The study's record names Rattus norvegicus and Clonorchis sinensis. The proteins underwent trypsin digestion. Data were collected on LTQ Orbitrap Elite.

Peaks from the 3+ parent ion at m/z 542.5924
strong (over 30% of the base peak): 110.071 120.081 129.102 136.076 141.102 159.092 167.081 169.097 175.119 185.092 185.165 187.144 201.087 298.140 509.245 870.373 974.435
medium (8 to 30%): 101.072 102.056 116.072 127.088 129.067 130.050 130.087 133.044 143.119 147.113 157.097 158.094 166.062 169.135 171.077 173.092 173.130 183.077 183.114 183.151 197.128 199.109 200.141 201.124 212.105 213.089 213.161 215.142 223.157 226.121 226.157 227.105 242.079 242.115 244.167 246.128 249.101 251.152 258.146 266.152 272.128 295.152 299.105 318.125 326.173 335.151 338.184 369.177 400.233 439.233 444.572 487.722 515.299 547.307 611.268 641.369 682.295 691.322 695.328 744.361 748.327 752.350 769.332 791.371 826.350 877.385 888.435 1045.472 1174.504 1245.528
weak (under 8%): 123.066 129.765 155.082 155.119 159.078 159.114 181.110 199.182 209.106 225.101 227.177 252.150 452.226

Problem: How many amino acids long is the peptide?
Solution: Number of residues: 15.

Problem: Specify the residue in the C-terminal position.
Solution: R (arginine).

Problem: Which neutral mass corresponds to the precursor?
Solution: The value is 1624.755 Da, the product of (m/z − 1.00728) and 3.

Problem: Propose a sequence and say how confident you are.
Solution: {"PSVPAEAPEGHDYTR": "confident, 99%"}

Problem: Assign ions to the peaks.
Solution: [(102.056, "Imm-E"), (110.071, "Imm-H"), (136.076, "Imm-Y"), (157.097, "a(2)"), (158.094, "y(1)-NH3"), (167.081, "b(2)-H2O"), (175.119, "y(1)"), (185.092, "b(2)"), (266.152, "b(3)-H2O"), (298.140, "int PAE"), (369.177, "int PAEA"), (439.233, "y(3)"), (487.722, "y(8)++"), (691.322, "y(5)"), (748.327, "y(6)"), (877.385, "y(7)"), (974.435, "y(8)"), (1045.472, "y(9)"), (1174.504, "y(10)"), (1245.528, "y(11)")]

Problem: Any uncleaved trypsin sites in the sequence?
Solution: No missed sites.